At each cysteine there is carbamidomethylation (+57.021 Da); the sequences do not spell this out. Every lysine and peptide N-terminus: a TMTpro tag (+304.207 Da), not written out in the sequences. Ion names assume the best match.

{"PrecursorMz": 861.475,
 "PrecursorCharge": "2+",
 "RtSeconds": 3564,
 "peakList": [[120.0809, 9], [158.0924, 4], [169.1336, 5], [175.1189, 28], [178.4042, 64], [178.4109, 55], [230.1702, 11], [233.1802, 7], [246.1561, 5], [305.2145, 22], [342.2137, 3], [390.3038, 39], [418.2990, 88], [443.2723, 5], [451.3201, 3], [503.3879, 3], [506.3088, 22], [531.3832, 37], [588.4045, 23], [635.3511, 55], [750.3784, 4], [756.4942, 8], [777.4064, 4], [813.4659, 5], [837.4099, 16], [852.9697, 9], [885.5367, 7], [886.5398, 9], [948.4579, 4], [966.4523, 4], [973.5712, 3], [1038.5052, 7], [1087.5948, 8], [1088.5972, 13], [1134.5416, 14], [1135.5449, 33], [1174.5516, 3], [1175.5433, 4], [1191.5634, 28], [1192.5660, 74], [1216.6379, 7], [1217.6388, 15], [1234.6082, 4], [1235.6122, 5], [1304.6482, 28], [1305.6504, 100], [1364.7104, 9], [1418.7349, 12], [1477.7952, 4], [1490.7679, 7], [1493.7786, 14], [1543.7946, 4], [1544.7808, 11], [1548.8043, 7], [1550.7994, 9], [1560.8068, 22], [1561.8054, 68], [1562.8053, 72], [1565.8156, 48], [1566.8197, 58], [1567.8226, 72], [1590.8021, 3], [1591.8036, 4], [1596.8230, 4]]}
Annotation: y1 175.12 | y2 246.16 | y4 506.31 | y5 635.35 | y6 750.38 | y7 837.41 | y8 966.45 | y10 1134.54 | y11 1191.56 | y12 1304.65 | b1 418.30 | b2 531.38 | b3 588.40 | b5 756.49 | b6 885.54 | b8 1087.59 | b9 1216.64 | y1-17 158.09 | y3-17 342.21 | a1 390.30 | a2 503.39 | immonium F 120.08 | tag ion 305.21
Assignment: ILGPAESDEFLAR
Estimated probability: 99%
Chemical formula: C71[13C]7H125N17[15N]2O24; Cleavages seen: 10 of 12; Protein match: E3 ubiquitin-protein ligase UBR4 (UBR4, Q5T4S7); Position in protein: 1337-1349; Residues whose order the peaks leave open: P4-A5, F10-L11

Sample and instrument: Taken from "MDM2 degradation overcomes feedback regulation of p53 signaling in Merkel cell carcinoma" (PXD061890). This one is from Homo sapiens. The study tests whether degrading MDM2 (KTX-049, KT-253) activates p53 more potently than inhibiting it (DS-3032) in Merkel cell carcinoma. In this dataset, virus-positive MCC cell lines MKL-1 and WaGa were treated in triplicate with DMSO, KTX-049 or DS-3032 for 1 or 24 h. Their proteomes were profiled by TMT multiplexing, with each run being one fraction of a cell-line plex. Proteolysis was carried out with trypsin. Data were collected with HCD fragmentation on Orbitrap Fusion Lumos.